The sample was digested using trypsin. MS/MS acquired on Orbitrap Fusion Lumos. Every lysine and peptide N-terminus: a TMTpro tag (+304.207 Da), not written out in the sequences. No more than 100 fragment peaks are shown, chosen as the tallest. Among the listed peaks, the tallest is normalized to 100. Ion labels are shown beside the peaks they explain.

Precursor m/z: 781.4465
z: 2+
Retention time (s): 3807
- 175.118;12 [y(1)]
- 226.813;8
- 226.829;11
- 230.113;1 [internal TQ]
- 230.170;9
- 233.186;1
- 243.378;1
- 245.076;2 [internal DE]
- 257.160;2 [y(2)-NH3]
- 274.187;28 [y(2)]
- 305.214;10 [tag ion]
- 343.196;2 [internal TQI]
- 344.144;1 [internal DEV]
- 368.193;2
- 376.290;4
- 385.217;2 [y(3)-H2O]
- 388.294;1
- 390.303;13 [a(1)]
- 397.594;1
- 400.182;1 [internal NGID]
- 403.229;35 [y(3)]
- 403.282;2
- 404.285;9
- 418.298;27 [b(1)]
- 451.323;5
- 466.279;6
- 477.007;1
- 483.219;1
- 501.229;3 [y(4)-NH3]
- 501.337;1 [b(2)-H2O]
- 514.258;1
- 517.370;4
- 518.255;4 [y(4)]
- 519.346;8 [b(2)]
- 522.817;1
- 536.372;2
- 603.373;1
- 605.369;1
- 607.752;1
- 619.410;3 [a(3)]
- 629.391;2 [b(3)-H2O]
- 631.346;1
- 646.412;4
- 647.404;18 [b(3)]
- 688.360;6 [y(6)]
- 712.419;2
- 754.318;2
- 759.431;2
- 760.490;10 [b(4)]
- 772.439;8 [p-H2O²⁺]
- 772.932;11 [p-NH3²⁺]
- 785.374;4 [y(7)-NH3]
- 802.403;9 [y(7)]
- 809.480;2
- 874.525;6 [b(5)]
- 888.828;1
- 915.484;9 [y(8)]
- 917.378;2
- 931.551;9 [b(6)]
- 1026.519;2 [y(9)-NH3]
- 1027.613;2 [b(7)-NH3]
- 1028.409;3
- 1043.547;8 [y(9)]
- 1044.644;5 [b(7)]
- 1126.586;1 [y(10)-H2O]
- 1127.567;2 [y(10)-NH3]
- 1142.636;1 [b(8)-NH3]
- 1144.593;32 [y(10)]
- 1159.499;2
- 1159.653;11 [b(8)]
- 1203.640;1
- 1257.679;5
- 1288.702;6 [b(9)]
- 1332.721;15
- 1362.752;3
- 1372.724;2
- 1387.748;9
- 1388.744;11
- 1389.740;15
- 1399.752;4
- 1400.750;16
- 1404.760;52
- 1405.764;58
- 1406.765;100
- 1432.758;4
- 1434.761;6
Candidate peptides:
  ITQINGIDEVR (0.99)
PTMs: only the fixed ones | Molecular formula: C61[13C]7H117N17[15N]2O22 | Calculated mass: 1560.8796 Da | Precursor error: -0.7 ppm | Matched intensity: 44% | Cleavages seen: 10 of 10 | Order not shown by the fragments: none